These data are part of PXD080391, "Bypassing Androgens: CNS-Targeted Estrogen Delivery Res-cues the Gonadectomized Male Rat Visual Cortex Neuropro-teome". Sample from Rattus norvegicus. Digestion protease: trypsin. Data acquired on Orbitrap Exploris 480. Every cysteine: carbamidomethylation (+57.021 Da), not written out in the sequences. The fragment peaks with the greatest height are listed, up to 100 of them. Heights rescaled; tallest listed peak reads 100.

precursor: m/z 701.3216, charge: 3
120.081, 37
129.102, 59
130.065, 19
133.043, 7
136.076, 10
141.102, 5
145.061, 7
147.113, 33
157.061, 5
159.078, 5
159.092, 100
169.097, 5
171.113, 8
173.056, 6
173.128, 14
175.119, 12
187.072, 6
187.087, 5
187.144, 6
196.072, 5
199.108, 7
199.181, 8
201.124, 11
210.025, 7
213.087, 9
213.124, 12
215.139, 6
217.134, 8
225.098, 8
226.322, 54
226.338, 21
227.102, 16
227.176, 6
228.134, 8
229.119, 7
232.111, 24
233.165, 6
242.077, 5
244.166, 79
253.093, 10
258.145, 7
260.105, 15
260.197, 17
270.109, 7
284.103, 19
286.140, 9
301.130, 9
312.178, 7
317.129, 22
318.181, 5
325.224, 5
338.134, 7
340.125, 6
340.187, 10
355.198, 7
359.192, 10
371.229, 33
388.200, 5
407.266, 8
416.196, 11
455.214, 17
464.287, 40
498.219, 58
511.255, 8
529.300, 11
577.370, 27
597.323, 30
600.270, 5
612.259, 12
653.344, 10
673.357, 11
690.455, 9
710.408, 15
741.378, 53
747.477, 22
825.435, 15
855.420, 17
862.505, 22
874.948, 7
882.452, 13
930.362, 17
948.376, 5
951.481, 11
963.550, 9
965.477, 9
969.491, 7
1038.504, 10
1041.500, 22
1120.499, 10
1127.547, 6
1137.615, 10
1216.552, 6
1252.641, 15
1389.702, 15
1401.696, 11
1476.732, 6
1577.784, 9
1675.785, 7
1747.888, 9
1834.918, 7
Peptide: CVGVGESDGSIWNPDGIDPK 99%
PTMs: only the fixed ones
Elemental formula: C89H136N24O33S
Mass error: +0.4 ppm
Matched intensity: 38%
Bonds covered: 11 of 19
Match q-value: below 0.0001
Taxon: Rattus norvegicus
Measured neutral mass: 2100.943 Da
Order taken from the database: C1-V2, G5-S10, P14-D15, G16-I17
Fragment matches: {"y1-H2O": 129.10, "a1": 133.04, "y1": 147.11, "imm(W)": 159.09, "a2": 232.11, "y2": 244.17, "int. GSI": 258.15, "b2": 260.11, "int. PDG": 270.11, "int. VGE": 286.14, "b3": 317.13, "y3": 359.19, "a4": 388.20, "b4": 416.20, "int. PDGID": 498.22, "y5": 529.30, "y7": 741.38, "y8": 855.42, "b10-H2O": 930.36, "b10": 948.38, "y9": 1041.50}